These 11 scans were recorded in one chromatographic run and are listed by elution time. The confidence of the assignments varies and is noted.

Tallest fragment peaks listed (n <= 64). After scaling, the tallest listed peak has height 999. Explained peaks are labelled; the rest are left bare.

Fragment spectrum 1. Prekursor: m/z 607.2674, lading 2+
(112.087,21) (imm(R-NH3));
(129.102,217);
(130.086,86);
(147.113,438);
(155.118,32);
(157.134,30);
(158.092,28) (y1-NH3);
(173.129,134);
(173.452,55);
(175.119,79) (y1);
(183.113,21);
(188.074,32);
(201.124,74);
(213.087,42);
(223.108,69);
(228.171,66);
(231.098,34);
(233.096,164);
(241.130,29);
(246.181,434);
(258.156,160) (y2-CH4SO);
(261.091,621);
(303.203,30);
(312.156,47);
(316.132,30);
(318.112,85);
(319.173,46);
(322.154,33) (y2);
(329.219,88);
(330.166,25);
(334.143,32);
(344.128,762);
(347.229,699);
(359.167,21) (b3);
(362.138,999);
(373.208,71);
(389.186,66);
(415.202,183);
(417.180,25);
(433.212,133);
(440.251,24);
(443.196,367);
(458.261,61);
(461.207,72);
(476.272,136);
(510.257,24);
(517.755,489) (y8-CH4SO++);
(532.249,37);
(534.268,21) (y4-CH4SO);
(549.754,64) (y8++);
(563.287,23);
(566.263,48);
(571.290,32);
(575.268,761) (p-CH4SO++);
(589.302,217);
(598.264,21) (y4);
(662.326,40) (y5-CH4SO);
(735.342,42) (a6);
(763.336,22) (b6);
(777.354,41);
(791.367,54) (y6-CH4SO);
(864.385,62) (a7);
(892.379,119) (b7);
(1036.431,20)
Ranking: {"DSREQFEM[+15.9949]R": 0.90}

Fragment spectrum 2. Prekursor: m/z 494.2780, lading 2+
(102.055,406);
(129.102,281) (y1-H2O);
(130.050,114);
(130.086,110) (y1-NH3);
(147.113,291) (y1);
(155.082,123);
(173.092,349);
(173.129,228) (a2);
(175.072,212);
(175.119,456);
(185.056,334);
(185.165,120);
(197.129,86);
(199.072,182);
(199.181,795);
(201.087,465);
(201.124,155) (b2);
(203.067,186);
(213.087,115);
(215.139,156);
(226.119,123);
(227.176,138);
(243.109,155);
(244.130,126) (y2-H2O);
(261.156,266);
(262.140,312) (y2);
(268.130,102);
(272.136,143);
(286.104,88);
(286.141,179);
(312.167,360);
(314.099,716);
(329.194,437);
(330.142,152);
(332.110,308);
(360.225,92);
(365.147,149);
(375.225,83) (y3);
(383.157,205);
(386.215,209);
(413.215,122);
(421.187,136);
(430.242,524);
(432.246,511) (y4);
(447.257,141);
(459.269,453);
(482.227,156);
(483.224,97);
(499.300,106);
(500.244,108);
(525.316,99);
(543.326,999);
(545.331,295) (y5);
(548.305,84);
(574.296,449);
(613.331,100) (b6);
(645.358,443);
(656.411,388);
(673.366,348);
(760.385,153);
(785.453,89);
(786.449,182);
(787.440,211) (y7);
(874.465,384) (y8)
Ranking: {"ISNQLGIDK": 0.99}
Probable co-eluting peptide: DSEIITPGR, charge 2, m/z 494.26; its peaks: 175.119 is y1; 203.067 is b2; 329.194 is y3; 332.110 is b3; 430.242 is y4; 543.326 is y5; 656.411 is y6; 785.453 is y7

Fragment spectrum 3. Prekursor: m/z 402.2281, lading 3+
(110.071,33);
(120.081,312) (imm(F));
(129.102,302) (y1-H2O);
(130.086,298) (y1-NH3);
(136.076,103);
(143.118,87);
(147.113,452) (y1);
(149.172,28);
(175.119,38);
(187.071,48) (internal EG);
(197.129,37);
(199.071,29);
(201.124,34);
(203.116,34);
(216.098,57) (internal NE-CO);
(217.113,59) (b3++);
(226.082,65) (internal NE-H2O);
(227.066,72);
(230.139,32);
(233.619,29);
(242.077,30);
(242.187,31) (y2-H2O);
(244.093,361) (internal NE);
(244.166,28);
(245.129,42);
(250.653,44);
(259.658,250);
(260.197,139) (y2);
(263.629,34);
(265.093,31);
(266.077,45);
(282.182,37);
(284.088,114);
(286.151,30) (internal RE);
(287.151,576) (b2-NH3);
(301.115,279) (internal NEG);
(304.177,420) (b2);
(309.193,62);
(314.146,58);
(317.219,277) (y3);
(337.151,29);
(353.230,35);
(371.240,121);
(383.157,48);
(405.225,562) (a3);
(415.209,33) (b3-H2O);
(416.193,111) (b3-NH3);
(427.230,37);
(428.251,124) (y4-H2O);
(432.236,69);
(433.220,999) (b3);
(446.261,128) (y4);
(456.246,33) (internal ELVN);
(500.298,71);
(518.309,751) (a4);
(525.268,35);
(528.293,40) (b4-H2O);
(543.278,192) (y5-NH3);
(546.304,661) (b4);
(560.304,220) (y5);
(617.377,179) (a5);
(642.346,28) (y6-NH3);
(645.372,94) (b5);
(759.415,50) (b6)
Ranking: {"FRELVNEGLK": 0.99}

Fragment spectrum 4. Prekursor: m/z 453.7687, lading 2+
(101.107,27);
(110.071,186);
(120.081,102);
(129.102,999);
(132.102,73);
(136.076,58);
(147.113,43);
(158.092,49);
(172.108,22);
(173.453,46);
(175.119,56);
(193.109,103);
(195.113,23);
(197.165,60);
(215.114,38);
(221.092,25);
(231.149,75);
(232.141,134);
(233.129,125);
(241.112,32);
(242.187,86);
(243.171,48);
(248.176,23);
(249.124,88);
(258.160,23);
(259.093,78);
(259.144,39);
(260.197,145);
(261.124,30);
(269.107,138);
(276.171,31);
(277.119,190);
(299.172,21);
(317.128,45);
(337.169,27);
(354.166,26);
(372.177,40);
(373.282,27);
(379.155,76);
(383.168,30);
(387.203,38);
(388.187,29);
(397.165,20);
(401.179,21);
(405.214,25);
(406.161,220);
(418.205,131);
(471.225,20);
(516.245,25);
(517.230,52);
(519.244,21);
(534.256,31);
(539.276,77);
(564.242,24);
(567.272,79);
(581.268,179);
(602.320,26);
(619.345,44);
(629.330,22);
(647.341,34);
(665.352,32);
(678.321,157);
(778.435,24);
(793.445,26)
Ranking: unidentified
Several fragments fit a peptide of similar m/z: HMQGLLPYGEGR, charge 3, m/z 453.23; its peaks: 175.119 is y1; 232.141 is y2; 269.107 is b2; 397.165 is b3; 418.205 is y4; 567.272 is b5; 581.268 is y5; 678.321 is y6

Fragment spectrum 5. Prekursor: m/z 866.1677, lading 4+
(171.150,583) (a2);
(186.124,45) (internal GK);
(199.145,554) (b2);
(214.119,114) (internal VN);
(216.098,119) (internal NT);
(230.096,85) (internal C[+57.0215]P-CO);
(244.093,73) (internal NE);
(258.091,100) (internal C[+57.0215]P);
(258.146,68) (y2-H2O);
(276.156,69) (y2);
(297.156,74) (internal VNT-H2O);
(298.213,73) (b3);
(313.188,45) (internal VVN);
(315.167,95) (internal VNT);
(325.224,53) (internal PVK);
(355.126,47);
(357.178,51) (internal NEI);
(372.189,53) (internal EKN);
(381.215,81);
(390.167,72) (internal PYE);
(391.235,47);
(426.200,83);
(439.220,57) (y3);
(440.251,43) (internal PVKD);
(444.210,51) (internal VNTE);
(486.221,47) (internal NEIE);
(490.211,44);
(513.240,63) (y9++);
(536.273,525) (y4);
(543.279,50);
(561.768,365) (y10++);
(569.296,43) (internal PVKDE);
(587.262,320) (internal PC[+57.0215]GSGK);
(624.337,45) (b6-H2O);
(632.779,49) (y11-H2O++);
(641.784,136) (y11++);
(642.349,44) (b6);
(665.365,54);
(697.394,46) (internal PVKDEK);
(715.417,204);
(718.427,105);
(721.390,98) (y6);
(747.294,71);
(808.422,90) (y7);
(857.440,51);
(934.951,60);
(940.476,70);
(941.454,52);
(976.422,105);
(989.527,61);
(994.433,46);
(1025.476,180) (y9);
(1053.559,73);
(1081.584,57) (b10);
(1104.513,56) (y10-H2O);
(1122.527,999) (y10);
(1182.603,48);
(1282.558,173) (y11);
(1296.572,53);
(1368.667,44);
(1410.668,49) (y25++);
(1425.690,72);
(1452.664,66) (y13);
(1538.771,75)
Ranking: {"VVVNTEPVKDEKNEIEADGLC[+57.0215]PC[+57.0215]GSGKPYEK": 0.90}

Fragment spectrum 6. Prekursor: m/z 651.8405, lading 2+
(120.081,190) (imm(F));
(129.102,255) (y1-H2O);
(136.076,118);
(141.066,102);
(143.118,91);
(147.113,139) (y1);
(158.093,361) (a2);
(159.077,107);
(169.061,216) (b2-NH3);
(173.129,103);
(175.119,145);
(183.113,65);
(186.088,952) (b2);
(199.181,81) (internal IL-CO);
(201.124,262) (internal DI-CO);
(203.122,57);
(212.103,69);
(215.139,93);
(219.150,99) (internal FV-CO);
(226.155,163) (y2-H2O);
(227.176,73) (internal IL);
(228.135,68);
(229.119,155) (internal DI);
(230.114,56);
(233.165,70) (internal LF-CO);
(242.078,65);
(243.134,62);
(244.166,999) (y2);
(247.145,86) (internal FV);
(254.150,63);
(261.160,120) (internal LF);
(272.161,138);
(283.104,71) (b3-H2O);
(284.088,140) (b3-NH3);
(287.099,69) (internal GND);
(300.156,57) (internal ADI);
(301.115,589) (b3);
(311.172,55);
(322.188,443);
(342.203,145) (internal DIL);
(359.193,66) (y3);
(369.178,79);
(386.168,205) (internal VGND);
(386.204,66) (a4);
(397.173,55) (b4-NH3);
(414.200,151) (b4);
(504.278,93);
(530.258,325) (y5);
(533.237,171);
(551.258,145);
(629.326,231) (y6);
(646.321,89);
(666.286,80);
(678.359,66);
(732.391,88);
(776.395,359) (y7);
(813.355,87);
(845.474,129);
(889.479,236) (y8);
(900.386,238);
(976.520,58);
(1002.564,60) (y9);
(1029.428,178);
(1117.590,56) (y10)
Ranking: {"NADILFVGNDPK": 0.99}

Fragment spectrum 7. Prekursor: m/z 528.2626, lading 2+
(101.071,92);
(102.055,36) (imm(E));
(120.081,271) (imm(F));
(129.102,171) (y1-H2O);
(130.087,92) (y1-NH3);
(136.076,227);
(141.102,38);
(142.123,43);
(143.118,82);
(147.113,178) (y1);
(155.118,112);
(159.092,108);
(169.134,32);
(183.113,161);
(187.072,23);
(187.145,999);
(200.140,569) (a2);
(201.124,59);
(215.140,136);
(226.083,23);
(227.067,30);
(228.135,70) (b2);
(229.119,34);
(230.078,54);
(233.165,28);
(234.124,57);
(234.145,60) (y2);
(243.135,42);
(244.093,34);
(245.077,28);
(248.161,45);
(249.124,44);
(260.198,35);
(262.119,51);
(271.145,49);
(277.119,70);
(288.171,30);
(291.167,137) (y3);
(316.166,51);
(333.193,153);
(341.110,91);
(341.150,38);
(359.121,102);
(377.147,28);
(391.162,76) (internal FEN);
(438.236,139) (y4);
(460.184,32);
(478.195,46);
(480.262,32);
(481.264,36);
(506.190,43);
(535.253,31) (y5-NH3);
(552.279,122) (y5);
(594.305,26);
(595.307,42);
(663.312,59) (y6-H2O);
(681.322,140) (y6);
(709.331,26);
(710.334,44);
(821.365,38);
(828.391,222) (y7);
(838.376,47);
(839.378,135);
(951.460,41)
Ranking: {"NLFENFGSK": 0.99}

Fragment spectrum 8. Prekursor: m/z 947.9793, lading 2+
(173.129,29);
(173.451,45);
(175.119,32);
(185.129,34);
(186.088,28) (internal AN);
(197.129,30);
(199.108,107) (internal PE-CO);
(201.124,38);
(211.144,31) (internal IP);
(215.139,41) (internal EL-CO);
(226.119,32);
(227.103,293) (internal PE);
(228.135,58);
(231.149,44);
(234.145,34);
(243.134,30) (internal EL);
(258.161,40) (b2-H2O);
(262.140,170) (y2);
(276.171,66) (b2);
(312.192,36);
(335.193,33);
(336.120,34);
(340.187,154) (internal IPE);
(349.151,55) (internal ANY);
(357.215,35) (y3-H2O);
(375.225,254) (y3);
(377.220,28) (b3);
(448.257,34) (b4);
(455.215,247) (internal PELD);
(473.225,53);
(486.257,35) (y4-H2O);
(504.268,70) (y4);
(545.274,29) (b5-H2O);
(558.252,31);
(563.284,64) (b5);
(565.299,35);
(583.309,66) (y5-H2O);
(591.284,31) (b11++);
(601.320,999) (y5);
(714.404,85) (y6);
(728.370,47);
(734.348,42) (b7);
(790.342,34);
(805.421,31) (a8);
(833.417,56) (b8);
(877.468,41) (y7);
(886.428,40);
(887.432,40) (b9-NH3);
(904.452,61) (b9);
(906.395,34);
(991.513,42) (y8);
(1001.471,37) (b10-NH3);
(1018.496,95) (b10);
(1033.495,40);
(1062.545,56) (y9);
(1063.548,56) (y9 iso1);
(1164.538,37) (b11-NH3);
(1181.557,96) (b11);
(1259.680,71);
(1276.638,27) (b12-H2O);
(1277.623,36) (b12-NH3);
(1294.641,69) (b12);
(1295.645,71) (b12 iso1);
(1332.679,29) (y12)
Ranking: {"KFTADGNVANYIPELDK": 0.99}

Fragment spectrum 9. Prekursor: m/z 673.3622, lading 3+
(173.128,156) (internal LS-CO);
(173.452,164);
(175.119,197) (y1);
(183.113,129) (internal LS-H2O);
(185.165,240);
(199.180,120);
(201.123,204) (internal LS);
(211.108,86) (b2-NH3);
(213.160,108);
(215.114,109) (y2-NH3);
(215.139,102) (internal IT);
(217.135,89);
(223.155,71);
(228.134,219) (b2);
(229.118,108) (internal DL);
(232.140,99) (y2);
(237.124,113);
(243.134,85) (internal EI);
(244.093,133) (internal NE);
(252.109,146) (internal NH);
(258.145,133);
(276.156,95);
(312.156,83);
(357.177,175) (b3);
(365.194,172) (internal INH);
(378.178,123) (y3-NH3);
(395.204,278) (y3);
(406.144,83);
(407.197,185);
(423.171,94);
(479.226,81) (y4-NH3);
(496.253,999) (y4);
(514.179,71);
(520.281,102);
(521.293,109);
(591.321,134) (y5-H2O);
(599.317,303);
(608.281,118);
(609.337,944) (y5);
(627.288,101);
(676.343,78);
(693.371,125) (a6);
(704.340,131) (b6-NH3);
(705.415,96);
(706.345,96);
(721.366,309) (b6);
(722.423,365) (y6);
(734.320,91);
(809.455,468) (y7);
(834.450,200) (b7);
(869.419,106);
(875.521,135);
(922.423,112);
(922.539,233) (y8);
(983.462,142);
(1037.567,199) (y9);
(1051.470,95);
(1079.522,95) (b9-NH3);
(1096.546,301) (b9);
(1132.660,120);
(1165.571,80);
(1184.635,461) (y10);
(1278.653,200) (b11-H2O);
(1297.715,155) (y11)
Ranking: {"INEINHIFDLSLITYGR": 0.99}
Probable co-eluting peptide: QYMLESIVETDDALMEK, charge 3, m/z 672.32; its peaks: 276.156 is y2; 407.197 is y3; 423.171 is b3; 520.281 is y4; 706.345 is y6; 922.423 is y8; 1051.470 is y9

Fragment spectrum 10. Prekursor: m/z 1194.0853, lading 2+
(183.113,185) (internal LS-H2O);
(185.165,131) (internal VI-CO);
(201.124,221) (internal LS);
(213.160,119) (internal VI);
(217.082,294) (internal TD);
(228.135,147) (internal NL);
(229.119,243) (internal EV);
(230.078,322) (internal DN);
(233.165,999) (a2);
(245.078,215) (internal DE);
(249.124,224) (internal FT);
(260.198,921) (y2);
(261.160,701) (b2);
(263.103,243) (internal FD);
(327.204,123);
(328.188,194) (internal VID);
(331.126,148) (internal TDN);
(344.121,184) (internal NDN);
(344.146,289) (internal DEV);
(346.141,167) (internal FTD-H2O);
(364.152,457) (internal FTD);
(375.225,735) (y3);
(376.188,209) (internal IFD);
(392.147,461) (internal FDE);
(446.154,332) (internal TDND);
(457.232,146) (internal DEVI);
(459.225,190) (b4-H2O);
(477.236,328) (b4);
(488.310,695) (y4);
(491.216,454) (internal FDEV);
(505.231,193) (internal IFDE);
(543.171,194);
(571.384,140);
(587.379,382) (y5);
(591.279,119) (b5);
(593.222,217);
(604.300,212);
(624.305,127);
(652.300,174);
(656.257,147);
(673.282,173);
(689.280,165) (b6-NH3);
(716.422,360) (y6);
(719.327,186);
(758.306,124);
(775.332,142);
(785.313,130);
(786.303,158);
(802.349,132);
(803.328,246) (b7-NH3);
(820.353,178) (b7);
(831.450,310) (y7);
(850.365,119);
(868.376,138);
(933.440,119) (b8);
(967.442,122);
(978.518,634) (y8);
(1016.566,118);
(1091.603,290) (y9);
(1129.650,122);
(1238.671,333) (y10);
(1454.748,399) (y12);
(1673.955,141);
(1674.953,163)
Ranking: {"IFTDNDNLSEFIFDEVIDLK": 0.98}

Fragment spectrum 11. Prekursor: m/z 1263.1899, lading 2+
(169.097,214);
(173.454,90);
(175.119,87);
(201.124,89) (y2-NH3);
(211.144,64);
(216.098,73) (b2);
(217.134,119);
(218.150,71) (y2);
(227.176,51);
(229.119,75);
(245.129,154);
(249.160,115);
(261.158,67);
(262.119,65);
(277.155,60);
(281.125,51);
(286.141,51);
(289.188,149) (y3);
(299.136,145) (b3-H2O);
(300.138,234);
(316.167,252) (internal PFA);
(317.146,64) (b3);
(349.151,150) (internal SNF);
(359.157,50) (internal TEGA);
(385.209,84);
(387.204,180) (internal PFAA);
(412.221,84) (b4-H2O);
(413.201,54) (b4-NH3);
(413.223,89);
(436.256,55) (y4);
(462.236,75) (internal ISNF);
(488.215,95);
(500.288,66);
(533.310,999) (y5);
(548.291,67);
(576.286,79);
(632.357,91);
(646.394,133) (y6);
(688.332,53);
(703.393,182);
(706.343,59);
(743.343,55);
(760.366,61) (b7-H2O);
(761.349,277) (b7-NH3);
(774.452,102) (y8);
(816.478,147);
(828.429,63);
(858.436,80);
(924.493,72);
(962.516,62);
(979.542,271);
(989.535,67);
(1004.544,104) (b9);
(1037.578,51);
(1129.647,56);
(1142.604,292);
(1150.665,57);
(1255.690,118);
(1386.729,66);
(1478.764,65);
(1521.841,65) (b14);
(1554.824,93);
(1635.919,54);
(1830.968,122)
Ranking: {"QSTISNFILGLSFITEGAIPFAAK": 0.90}

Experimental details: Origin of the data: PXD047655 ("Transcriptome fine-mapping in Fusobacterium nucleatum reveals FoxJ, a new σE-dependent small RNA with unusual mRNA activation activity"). The biological source of the sample is Fusobacterium nucleatum subsp. nucleatum ATCC 23726. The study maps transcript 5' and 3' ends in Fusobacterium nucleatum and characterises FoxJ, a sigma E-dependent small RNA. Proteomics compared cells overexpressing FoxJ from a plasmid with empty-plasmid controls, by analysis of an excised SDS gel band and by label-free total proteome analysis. Recorded for this sample: strain: ATCC 23726; material: cells; genome: NZ_CP028109.1. Proteolytic enzyme: trypsin. Precursors were fragmented using HCD; instrument: Orbitrap Fusion.